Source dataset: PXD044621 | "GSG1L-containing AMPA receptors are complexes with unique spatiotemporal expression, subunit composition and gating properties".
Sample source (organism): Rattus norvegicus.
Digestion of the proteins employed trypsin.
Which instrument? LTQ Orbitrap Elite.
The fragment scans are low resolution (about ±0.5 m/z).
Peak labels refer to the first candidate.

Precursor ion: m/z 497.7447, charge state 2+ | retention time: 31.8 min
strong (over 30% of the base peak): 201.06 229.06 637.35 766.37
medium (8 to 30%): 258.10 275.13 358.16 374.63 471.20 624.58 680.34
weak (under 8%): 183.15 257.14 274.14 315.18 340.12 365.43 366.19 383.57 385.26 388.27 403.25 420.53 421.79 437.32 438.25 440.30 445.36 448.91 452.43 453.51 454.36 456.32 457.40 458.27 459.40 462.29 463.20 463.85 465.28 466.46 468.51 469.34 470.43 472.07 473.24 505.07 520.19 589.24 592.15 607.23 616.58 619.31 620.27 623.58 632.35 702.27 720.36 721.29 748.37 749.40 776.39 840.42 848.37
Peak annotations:
275.13,y2+ +QK
403.25,y3+ +Q
637.35,y5+ +FS
766.37,y6+ +E
229.06,b2+ +DL
358.16,b3+ +E
720.36,b6+ +FSQ
848.37,b7+ +Q
257.14,y2-H2O+
258.10,y2-NH3+
385.26,y3-H2O+
473.24,y4-NH3+
619.31,y5-H2O+
620.27,y5-NH3+
748.37,y6-H2O+
374.63,y6-H2O++
340.12,b3-H2O+
702.27,b6-H2O+
201.06,a2+
Ranked matches:
* DLEFSQQK (confidence 0.99)
Modifications: none; Precursor error: -1.9 ppm; Cleavages seen: 5 of 7; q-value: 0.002; Protein match: Splicing factor, arginine/serine-rich 14 (Predicted) (Sugp2, A6KA71); Order not fixed by the main ion series: D1-L2, F4-S5